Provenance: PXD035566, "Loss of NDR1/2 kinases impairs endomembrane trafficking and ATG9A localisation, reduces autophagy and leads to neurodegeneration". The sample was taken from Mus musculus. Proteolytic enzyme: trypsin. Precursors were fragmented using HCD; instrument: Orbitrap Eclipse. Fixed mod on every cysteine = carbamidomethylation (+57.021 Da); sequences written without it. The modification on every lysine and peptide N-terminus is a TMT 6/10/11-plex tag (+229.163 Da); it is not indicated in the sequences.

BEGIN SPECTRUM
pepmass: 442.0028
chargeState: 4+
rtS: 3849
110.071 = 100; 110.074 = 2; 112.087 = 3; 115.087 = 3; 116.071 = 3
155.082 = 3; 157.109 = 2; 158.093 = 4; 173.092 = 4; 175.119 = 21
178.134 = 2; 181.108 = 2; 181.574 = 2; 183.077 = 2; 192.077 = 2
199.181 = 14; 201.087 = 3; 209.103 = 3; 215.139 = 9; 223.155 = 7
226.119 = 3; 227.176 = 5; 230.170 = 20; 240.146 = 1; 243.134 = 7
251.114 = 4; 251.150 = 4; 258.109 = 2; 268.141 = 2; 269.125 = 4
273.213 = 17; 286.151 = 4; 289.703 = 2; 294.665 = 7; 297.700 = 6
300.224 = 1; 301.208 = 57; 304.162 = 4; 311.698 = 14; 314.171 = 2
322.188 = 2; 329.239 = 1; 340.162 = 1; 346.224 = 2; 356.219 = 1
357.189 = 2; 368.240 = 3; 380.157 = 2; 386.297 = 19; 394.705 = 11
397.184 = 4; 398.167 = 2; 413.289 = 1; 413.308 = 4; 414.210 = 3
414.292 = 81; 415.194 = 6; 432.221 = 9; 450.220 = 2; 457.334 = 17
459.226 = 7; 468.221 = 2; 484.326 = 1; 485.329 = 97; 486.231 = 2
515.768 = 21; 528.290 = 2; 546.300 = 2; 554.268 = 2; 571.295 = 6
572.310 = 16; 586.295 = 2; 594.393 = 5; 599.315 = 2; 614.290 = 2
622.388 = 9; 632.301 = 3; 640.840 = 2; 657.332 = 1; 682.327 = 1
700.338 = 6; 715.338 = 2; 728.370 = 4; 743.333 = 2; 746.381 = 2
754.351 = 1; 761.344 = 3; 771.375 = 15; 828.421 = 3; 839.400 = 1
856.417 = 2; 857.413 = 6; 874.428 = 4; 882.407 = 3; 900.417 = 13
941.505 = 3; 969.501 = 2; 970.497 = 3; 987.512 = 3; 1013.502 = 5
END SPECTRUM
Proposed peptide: ALAHLLEAERQER - 0.99
Calculated monoisotopic mass: 1763.9845 Da | Matched intensity: 85% | Backbone bonds with an ion: 11 of 12 | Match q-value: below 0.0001 | Protein match: ProSAAS (Pcsk1n, Q9QXV0) | Position in protein: 78-90
Fragment annotation:
  110.071 imm. H
  112.087 imm. R-NH3
  157.109 y(1)-H2O
  158.093 y(1)-NH3
  173.092 internal EA-CO
  175.119 y(1)
  181.108 internal AH-CO
  183.077 internal EA-H2O
  199.181 internal LL-CO
  201.087 internal EA
  209.103 internal AH
  215.139 internal LE-CO
  223.155 internal HL-CO
  227.176 internal LL
  230.170 intact tag
  243.134 internal LE
  251.150 internal HL
  258.109 internal QE
  273.213 a(1)
  286.151 y(2)-H2O
  294.665 y(4)++
  301.208 b(1)
  304.162 y(2)
  311.698 b(4)++
  314.171 internal LEA
  322.188 internal LAH
  356.219 internal LLE
  357.189 internal AER
  368.240 b(5)++
  386.297 a(2)
  394.705 y(6)++
  414.210 y(3)-H2O
  414.292 b(2)
  415.194 y(3)-NH3
  432.221 y(3)
  450.220 y(7)-H2O++
  457.334 a(3)
  459.226 y(7)++
  485.329 b(3)
  486.231 internal EAER
  515.768 y(8)++
  571.295 y(4)-NH3
  572.310 y(9)++
  594.393 a(4)
  622.388 b(4)
  640.840 y(10)++
  700.338 y(5)-NH3
  771.375 y(6)-NH3
  900.417 y(7)-NH3
  1013.502 y(8)-NH3